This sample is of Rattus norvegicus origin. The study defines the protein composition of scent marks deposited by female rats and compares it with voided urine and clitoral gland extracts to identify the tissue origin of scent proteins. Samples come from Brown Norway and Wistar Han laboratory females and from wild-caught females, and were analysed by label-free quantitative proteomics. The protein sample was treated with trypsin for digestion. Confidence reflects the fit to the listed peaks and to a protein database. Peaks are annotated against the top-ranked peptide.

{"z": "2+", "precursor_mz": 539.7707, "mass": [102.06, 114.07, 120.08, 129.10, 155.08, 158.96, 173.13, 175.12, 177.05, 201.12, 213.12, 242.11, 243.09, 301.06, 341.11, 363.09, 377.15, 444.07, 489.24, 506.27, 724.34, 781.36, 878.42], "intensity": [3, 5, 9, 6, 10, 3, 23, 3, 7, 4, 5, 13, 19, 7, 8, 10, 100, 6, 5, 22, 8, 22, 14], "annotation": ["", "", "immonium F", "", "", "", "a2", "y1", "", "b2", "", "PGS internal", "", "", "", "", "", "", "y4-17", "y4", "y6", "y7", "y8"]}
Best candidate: SLPGSMPFSR
Reliability: high
Chemical formula: C47H75N13O14S
Calculated monoisotopic mass: 1077.5277 Da
Mass error: -0.8 ppm
Share of listed intensity explained: 40%
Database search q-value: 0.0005
Source protein: Galectin-5 (Lgals5, P47967)
Position in protein: 83-92
Protein's organism: Rattus norvegicus
Observed mass: 1077.527 Da
Stretches of unproven order: S1-L2, S5-M6, P7-S9